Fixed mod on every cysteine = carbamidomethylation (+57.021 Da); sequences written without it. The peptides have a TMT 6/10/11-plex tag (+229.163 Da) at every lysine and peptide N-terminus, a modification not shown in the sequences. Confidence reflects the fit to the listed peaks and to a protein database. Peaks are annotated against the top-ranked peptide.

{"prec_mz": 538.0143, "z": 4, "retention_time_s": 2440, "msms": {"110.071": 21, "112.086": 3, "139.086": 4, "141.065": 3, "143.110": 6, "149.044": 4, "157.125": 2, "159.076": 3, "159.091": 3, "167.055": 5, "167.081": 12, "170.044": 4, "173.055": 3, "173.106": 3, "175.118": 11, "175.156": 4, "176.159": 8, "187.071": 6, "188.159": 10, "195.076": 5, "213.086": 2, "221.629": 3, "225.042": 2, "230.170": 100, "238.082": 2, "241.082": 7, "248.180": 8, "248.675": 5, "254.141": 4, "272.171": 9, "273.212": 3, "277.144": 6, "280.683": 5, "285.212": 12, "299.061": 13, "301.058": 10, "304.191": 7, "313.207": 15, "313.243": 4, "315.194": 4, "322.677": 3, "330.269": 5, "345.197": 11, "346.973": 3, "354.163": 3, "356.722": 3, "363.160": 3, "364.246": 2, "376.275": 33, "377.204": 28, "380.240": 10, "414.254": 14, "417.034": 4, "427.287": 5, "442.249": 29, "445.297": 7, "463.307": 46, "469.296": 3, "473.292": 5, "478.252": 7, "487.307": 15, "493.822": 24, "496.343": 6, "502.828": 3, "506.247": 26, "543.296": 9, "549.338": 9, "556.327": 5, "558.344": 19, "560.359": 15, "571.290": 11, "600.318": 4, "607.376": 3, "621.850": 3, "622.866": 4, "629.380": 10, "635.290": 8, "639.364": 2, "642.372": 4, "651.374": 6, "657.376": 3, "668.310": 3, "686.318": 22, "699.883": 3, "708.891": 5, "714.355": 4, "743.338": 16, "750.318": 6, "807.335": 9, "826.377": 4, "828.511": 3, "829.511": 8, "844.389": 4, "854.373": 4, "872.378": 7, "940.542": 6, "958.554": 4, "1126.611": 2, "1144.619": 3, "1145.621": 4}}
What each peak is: 376.28 is y1, 463.31 is y2, 560.36 is y3, 280.68 is y3²⁺, 377.20 is b1, 506.25 is b2, 635.29 is b3, 750.32 is b4, 807.34 is b5, 445.30 is y2-H2O, 272.17 is y3-NH3²⁺, 629.38 is y4-H3PO4, 315.19 is y4-H3PO4²⁺, 493.82 is y5-H3PO4²⁺, 558.34 is y6-H3PO4²⁺, 622.87 is y7-H3PO4²⁺, 651.37 is y8-H3PO4²⁺, 708.89 is y9-H3PO4²⁺, 442.25 is b2-CH4SO, 571.29 is b3-CH4SO, 686.32 is b4-CH4SO, 743.34 is b5-CH4SO, 872.38 is b6-CH4SO, 478.25 is a2, 230.17 is whole tag
Interpretation: M[Oxidation]EEDGEEKS[Phospho]PSK, confident
Monoisotopic mass: 2148.0266 Da
Precursor mass error: +0.7 ppm
Bonds covered: 8 of 11
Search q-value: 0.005
Measured neutral mass: 2148.028 Da
Cleavage: one end was not made by the enzyme
Stretches of unproven order: E6-S9

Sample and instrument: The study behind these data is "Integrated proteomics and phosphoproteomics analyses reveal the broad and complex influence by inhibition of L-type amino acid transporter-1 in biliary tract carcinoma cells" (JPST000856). The sample analysed here came from Homo sapiens. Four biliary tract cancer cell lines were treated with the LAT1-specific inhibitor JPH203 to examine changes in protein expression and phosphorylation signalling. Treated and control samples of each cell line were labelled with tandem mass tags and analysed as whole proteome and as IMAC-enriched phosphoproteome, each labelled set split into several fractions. Cells treated with JPH203 for 1 day; proteins digested, TMT-labelled, phosphopeptides enriched by immobilized metal affinity chromatography (IMAC) or whole proteome analysed; fractionated; LC-MS/MS on Q Exactive with MS2-based TMT quantitation. Conditions of this sample: strain: KKU-100; material: biliary tract cancer cells; extract: IMAC phosphopeptide enrichment. Cleaved with trypsin. These spectra were measured on Q Exactive.